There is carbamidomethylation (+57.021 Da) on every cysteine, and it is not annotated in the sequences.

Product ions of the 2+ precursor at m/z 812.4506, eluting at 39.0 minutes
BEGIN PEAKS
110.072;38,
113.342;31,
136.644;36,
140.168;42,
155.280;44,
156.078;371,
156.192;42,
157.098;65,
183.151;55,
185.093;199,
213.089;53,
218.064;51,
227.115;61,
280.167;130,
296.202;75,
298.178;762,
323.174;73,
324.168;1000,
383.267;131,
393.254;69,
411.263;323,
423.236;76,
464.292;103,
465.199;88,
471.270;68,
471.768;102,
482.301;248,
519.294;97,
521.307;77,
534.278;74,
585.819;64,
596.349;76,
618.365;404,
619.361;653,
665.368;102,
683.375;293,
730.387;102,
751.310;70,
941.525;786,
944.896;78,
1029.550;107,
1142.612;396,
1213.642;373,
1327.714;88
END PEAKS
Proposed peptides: {"SPLLAGGSPPQPVVPAH": 0.99}
Modifications: none
Elemental formula: C74H118N20O21
Source protein: Nucleoporin NUP35 (NUP35, Q8NFH5)
Location: 66-82
Observed mass: 1622.887 Da
Order not fixed by the main ion series: S1-P2, P9-Q11, P12-V13
Assignments: {"110.072": "H immonium", "156.078": "y(1)", "157.098": "a(2)", "185.093": "b(2)", "227.115": "y(2)", "280.167": "b(3)-H2O", "298.178": "b(3)", "323.174": "int PPQ", "324.168": "y(3)", "383.267": "a(4)", "393.254": "b(4)-H2O", "411.263": "b(4)", "423.236": "y(4)", "464.292": "b(5)-H2O", "471.270": "y(9)^2", "482.301": "b(5)", "519.294": "int PPQPV", "521.307": "b(6)-H2O", "596.349": "b(7)", "618.365": "int PPQPVV", "619.361": "y(6)", "665.368": "b(8)-H2O", "683.375": "b(8)", "730.387": "y(7)-NH3", "941.525": "y(9)", "1142.612": "y(12)", "1213.642": "y(13)"}

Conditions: Sample origin: Homo sapiens. The spectra were recorded with HCD fragmentation.